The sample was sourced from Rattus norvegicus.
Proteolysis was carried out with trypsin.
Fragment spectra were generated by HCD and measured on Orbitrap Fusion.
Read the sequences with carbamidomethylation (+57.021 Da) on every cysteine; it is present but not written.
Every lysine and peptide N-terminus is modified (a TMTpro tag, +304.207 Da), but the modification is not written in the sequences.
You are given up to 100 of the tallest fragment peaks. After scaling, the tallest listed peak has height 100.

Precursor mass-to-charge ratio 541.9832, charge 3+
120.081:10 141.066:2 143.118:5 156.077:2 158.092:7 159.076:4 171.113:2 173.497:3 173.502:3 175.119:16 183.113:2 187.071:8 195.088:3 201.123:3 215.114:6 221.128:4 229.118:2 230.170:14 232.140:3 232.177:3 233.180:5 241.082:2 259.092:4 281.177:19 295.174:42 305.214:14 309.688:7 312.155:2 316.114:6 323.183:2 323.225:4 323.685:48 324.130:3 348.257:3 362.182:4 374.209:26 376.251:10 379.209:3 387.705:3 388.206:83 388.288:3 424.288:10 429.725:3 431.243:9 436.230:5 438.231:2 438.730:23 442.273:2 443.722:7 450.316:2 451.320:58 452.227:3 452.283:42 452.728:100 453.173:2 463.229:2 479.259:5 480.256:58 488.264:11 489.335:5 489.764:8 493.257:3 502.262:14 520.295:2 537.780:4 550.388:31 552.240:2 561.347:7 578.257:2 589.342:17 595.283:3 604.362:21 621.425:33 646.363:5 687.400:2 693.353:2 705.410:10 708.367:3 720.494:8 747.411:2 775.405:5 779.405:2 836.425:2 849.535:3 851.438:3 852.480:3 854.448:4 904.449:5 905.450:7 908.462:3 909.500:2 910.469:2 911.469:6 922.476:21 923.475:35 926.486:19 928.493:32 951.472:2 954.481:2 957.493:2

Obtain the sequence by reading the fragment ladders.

The neutral mass calculated from the precursor m/z 541.9832 and charge 3+ is 1622.928 Da.

y series, C-terminal end first, starting from the mass of water plus a proton (19.018):
y1 451.320: +432.302 = K(+304.21)
y2 550.388: +99.068 = V
y3 621.425: +71.037 = A
y4 720.494: +99.069 = V
y5 849.535: +129.041 = E
The gap from the last y ion to the whole peptide (MH+) is 774.40, which corresponds to an unresolved gap

Take a proton (1.007) as the start and read the b series from the N-terminus:
b1 452.283: +451.276 = F with the terminal +304.21
b2 589.342: +137.059 = H
b3 646.363: +57.021 = G
b4 775.405: +129.042 = E
b5 904.449: +129.044 = E

The peptide FHGEEVAVK is the match, with a theoretical mass of 1622.928 Da.

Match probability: 0.99
Matched peaks: y1 451.320, y2 550.388, y3 621.425, y4 720.494, y5 849.535, b1 452.283, b2 589.342, b2++ 295.174, b3 646.363, b3++ 323.685, b4 775.405, b4++ 388.206, b5 904.449, b5++ 452.728, b6++ 502.262, b7++ 537.780, b5-H2O++ 443.722, b6-H2O++ 493.257, a1 424.288, a2 561.347, a4 747.411, internal-VA-CO 143.118, internal-GE-CO 159.076, internal-VA 171.113, internal-GE 187.071, internal-HG 195.088, internal-EV-CO 201.123, internal-EV 229.118, internal-EE-H2O 241.082, internal-EE 259.092, internal-GEE 316.114, internal-HGE 324.130, internal-HGEE 453.173, imm F 120.081, cleaved tag 305.214